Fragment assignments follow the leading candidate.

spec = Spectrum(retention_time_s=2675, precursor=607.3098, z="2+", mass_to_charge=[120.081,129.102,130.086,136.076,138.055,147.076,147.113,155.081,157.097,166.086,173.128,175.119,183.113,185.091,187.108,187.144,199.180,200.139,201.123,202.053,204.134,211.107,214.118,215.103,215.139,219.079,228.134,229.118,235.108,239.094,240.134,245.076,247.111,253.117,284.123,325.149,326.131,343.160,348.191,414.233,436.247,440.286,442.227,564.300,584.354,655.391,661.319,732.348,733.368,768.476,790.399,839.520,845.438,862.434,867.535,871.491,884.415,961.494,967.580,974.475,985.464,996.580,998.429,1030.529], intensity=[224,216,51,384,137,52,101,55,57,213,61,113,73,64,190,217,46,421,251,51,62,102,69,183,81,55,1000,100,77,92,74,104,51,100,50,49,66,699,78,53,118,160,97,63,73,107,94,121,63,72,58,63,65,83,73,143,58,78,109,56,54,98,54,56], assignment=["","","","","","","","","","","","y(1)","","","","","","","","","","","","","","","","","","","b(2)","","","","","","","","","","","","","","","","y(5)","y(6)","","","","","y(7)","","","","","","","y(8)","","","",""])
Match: (-17.03)-QKELADLEER
P(correct): 0.90
Formula: C51H84N14O20; Share of listed intensity explained: 6%; Backbone bonds with an ion: 5 of 9; Order taken from the database: Q1-K2, D6-E9

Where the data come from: Proteolytic enzyme: trypsin. The method of fragmentation was HCD.